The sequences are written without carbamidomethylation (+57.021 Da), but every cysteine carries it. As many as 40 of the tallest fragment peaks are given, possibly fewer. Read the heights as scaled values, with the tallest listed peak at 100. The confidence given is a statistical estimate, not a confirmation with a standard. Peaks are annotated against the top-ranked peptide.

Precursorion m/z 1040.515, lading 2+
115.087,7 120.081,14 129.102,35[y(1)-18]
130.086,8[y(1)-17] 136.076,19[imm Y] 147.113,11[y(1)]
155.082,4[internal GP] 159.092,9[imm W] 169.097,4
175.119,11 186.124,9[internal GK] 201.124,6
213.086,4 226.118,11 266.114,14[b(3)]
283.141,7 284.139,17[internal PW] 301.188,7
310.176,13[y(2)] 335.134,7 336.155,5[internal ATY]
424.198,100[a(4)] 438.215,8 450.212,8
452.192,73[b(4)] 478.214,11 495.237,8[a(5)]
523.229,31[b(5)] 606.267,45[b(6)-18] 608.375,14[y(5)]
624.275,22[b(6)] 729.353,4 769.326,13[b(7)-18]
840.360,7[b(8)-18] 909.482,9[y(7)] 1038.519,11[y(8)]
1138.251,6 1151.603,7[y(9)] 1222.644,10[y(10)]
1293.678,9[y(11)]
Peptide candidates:
  [-17.0265]-QGPWATYAAIEWDGKIYK (99%)
Modifications: cyclisation to pyroglutamate on the N-terminus | Bonds covered: 12 of 17 | Protein: Structural maintenance of chromosomes flexible hinge domain-containing protein 1 (SMCHD1, A6NHR9) | Position in protein: 593-610 | Neutral mass: 2079.015 Da

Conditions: Derived from Homo sapiens. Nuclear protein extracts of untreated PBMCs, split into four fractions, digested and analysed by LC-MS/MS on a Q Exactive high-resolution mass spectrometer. Recorded for this sample: material: peripheral blood mononuclear cells; treatment: untreated control; extract: nuclear proteins; method: Q Exactive LC-MS/MS. The protease here was trypsin. Peptide fragmentation: HCD.